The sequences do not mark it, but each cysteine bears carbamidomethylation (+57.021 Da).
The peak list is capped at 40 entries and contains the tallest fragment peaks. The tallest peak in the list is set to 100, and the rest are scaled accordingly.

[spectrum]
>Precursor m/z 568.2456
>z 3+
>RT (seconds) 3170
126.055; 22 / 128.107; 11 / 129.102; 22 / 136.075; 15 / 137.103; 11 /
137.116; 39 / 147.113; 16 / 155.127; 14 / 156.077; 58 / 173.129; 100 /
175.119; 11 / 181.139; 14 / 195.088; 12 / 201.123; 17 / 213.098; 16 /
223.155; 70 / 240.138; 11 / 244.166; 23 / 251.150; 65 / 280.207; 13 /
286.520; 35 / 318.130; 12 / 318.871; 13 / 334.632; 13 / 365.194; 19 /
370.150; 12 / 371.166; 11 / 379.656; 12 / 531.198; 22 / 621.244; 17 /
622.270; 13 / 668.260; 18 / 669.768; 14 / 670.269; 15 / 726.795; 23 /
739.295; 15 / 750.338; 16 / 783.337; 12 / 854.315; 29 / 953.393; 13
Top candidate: HLGGPCQVDAHCSAGH 99%
Mods: only the fixed ones
Molecular formula: C68H103N25O23S2
Precursor error: +2.9 ppm
Explained intensity: 54%
Backbone bonds with an ion: 13 of 15
Protein match: Progranulin (GRN, P28799)
Location: 56-71
Taxon: Homo sapiens
Observed mass: 1701.715 Da
Order not shown by the fragments: S13-A14
Ions assigned: y1 +H 156.077 | y2 +G 213.098 | y4 +SA 371.166 | y5 +C 531.198 | y6 +H 668.260 | y6++ 334.632 | y7 +A 739.295 | y7++ 370.150 | y8 +D 854.315 | y9 +V 953.393 | y11++ +CQ 621.244 | y12++ +P 669.768 | y14++ +GG 726.795 | y15++ +L 783.337 | b2 +HL 251.150 | b4 +GG 365.194 | b6 +PC 622.270 | b7 +Q 750.338 | y2-H2O 195.088 | a2 223.155 | y12++ iso1 670.269

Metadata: Species sampled: Homo sapiens. Frag. method: HCD.